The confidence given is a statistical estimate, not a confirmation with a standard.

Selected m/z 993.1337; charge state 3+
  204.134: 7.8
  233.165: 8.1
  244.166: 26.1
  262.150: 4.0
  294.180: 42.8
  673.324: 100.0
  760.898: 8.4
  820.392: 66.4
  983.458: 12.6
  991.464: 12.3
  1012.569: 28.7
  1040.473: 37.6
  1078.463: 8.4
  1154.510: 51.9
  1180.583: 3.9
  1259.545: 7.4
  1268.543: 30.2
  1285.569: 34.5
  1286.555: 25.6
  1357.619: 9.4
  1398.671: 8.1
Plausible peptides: {"FIWGTFADADGSPITIMNGYFPQGESR": 0.90}
Monoisotopic mass: 2976.3752 Da | Mass error: +1.4 ppm | Explained intensity: 68% | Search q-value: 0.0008 | Neutral mass: 2976.379 Da | Residues the ladder does not order: F1-S12, P13-T15, P22-E25, S26-R27
Fragment annotation: {"262.150": "y2", "673.324": "y6", "820.392": "y7", "983.458": "y8", "1040.473": "y9", "1154.510": "y10", "1285.569": "y11", "1398.671": "y12", "1268.543": "b12", "991.464": "b9-H2O", "233.165": "a2"}

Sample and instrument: The sample was prepared from Pseudomonas putida KT2440. Recorded for this sample: strain: PaW85 (KT2440 isogenic); material: whole cells; genotype: rluA deletion; medium: M9 glucose + casamino acids; time: mid-log phase. Peptides were generated by digestion with trypsin. Which instrument? LTQ Orbitrap XL.